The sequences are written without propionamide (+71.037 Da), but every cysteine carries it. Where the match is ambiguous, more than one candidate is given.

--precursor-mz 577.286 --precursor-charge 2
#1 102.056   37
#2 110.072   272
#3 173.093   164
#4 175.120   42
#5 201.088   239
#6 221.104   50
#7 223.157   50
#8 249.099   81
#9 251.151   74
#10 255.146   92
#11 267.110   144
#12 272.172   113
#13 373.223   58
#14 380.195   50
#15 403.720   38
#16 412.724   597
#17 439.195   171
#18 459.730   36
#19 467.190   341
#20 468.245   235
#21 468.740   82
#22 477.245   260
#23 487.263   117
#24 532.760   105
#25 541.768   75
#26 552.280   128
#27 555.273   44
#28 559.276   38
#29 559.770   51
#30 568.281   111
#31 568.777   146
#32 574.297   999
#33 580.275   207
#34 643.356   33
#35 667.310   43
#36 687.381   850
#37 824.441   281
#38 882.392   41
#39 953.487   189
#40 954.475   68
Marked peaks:
m/z 175.120: y1 +R
m/z 272.172: y2 +P
m/z 373.223: y3 +T
m/z 487.263: y4 +N
m/z 574.297: y5 +S
m/z 687.381: y6 +L
m/z 824.441: y7 +H
m/z 412.724: y7 2+
m/z 953.487: y8 +E
m/z 477.245: y8 2+
m/z 541.768: y9 2+ +E
m/z 201.088: b2 +AE
m/z 467.190: b4 +EH
m/z 580.275: b5 +L
m/z 667.310: b6 +S
m/z 882.392: b8 +NT
m/z 255.146: y2-NH3
m/z 403.720: y7-H2O 2+
m/z 468.245: y8-H2O 2+
m/z 532.760: y9-H2O 2+
m/z 173.093: a2
m/z 439.195: a4
m/z 552.280: a5
m/z 568.281: p-H2O 2+
m/z 568.777: p-NH3 2+
m/z 223.157: HL-CO internal
m/z 249.099: EH-H2O internal
m/z 251.151: HL internal
m/z 267.110: EH internal
m/z 380.195: EHL internal
m/z 102.056: imm E
m/z 110.072: imm H
Leading candidate: AEEHLSNTPR
ID confidence: very high, 99%
Modifications: none; Backbone bonds with an ion: 9 of 9; Order not shown by the fragments: none

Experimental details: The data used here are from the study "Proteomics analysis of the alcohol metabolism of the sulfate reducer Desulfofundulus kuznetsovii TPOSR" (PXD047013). Species of origin: Desulfofundulus sp. TPOSR. Conditions of this sample: strain: TPOSR (DSM 110707); genome: GCF_011393055.1; material: cells; treatment: lactate (20 mM) as electron donor; time: mid-exponential phase. The digesting enzyme was trypsin. For these measurements the instrument was Orbitrap Exploris 480 and fragmentation was done by HCD.